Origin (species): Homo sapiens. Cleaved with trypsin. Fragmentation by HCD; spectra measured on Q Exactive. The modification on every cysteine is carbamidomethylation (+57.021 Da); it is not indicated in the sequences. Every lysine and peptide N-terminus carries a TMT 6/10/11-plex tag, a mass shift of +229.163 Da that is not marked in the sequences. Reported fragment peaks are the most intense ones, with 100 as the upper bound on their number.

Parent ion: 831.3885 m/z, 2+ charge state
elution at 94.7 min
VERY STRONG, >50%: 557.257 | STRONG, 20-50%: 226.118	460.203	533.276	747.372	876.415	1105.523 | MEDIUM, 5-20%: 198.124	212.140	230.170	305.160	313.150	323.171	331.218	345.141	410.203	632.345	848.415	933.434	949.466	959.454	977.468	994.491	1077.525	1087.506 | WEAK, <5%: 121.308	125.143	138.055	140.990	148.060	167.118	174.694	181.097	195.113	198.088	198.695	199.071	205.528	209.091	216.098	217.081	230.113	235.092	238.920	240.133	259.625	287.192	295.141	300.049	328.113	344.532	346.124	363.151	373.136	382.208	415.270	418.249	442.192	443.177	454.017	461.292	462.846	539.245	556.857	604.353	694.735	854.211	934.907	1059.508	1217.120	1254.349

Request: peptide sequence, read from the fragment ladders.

Precursor m/z 831.3885 at 2+ works out to 1660.762 Da neutral mass.

y ladder, read from the C-terminal end, beginning with water plus a proton (19.018):
y1 148.060: +129.042 = E
y2 235.092: +87.032 = S
y3 363.151: +128.059 = Q
y4 460.203: +97.052 = P
y5 557.257: +97.054 = P
MH+ minus the last y ion: 1104.51 = unidentified residues

The b ladder begins at 1.007 (a proton) and is read from the N-terminus:
b1 331.218: +330.211 = T with the terminal +229.16
b2 418.249: +87.031 = S
b3 533.276: +115.027 = D
b4 632.345: +99.069 = V
b5 747.372: +115.027 = perhaps D
b6 876.415: +129.043 = E
b7 977.468: +101.053 = T
b8 1105.523: +128.055 = Q

The steps fix TSDV{115.027}ETQPPQSE, where a mass stands for residues that they leave open.

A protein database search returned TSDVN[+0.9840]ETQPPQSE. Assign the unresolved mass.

N[+0.9840] accounts for the 115.027 gap (calc. 115.027).
The whole peptide comes to 1660.763 Da, against 1660.762 measured.

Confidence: very strong, 99%
Fragment ions: y_5 = 557.26; b_5 = 747.37; b_3 = 533.28; b_8 = 1105.52; y_4 = 460.20; int QP = 226.12; b_6 = 876.42; b_7 = 977.47; b_7-H2O = 959.45; int QPP = 323.17; tag ion = 230.17; b_4 = 632.35; a_8 = 1077.53; b_8-H2O = 1087.51; int PPQS = 410.20; b_1 = 331.22; a_7 = 949.47; y_3-H2O = 345.14; int PQS = 313.15; int QP-CO = 198.12; a_6 = 848.42; y_3 = 363.15; int PP = 195.11; y_4-NH3 = 443.18; y_4-H2O = 442.19; y_5-H2O = 539.25; a_4 = 604.35; y_2-H2O = 217.08; b_2 = 418.25; int PQS-H2O = 295.14; int QS = 216.10; y_2 = 235.09; y_1 = 148.06; y_3-NH3 = 346.12; int QS-H2O = 198.09; int PP-CO = 167.12; int TQ = 230.11